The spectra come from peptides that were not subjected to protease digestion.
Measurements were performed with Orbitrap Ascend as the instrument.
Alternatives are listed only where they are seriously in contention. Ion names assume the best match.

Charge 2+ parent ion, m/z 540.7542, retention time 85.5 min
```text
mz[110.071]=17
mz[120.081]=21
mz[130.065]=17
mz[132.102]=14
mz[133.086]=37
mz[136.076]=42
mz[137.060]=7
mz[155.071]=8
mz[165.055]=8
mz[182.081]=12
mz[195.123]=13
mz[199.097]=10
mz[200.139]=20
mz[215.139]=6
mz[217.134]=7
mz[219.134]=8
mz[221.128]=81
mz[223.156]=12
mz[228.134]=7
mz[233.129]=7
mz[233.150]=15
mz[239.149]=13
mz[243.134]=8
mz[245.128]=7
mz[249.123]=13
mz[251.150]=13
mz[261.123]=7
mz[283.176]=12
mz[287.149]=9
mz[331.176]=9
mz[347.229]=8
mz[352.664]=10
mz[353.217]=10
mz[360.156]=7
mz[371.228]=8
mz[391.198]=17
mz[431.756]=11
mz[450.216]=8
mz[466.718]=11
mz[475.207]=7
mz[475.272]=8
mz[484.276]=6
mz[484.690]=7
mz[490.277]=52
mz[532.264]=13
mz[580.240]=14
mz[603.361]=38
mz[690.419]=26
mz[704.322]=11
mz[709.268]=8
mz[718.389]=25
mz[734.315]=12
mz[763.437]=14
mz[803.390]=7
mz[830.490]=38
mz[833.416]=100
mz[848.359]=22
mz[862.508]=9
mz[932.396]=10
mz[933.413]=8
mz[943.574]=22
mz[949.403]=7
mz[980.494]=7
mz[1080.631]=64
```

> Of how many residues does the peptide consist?
Its length is 10 residues.

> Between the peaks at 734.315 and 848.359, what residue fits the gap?
The spacing comes out at 114.044. That corresponds to asparagine (N), residue mass 114.043.

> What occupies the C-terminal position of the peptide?
Leucine or isoleucine, i.e. L/I.

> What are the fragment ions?
132.102 y1 +L, 233.150 y2 +T, 261.123 b2 +YP, 580.240 b5 +FDG, 734.315 b7 +PG, 848.359 b8 +N, 949.403 b9 +T, 215.139 y2-H2O, 233.129 a2, 120.081 immonium F, 136.076 immonium Y

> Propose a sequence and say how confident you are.
#1 YPFDGPGNTL: 0.99

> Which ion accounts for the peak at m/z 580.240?
m/z 580.240 is b5: the first 5 residues (YPFDG), charge 1+.

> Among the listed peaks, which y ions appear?
y1 and y2.

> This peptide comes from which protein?
Matrilysin (MMP7, P09237), residues 167 to 176.

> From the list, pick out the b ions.
b2, b5, b7, b8 and b9.